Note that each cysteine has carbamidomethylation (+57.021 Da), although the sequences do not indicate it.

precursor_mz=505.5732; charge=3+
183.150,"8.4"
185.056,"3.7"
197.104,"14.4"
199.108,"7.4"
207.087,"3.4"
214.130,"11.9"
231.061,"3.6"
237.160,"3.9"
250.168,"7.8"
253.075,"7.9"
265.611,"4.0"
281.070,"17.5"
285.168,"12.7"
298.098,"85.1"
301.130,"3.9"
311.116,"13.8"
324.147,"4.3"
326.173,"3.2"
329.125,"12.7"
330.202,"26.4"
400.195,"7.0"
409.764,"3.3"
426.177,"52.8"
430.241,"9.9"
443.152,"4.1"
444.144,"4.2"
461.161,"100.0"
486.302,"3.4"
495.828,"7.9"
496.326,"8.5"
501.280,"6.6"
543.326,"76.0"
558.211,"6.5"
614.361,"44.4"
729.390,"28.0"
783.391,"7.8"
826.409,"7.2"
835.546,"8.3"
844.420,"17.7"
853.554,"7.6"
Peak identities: 330.202 -> y3 +PTL, 486.302 -> y4 +R, 543.326 -> y5 +G, 614.361 -> y6 +A, 729.390 -> y7 +D, 844.420 -> y8 +D, 298.098 -> b2 +CH, 461.161 -> b3 +Y, 558.211 -> b4 +P, 826.409 -> y8-H2O, 443.152 -> b3-H2O, 199.108 -> int(PT), 214.130 -> int(GR), 231.061 -> int(DD), 285.168 -> int(AGR), 301.130 -> int(HY), 326.173 -> int(PLD), 400.195 -> int(DAGR)
Candidates:
* CHYPLDDAGRPTL (confidence 0.99)
PTMs: only the fixed ones | Chemical formula: C65H99N19O21S | Mass error: -0.4 ppm | Bond coverage: 9 of 12 | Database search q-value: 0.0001 | Stretches of unproven order: C1-H2, P11-L13

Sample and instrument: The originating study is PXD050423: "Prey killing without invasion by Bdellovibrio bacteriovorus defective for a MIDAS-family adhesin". Recorded for this sample: organism: Escherichia coli prey with Bdellovibrio bacteriovorus predator; strain: B. bacteriovorus HD100 Δbd0875 on E. coli S17-1; material: empty bdelloplasts enriched by Percoll gradient; genotype: predator deletion of bd0875 (MIDAS adhesin). Proteins were subjected to digestion with trypsin. Data were collected with HCD fragmentation on Q Exactive.